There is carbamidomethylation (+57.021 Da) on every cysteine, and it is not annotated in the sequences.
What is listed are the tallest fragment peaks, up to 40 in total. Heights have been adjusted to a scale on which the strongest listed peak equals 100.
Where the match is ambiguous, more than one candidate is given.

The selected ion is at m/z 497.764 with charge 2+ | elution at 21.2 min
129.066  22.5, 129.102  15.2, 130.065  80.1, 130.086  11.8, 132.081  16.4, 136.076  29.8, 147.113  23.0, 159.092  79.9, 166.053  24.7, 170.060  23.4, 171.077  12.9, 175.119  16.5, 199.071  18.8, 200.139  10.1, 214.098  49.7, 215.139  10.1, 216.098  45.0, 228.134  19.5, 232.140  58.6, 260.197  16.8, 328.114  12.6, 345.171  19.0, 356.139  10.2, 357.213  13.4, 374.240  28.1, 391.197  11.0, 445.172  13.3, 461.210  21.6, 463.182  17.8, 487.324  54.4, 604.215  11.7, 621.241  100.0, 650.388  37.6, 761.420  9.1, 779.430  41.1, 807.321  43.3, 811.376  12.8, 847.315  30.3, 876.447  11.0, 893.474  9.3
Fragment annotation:
147.113: y1
260.197: y2
374.240: y3
487.324: y4
650.388: y5
779.430: y6
893.474: y7
216.098: b2
129.102: y1-H2O
130.086: y1-NH3
357.213: y3-NH3
761.420: y6-H2O
876.447: y7-NH3
199.071: b2-NH3
328.114: b3-NH3
391.197: internal YLN
136.076: immonium Y
Candidate sequences:
1) TNEYLNIK: 99%
PTMs: none | Formula: C44H71N11O15 | Monoisotopic mass: 993.5131 Da | Bond coverage: 7 of 7 | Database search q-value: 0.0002 | Observed mass: 993.513 Da

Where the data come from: The sample is from Legionella pneumophila. Enzyme used for proteolysis: trypsin. Instrument used: Q Exactive. Fragmentation used: HCD.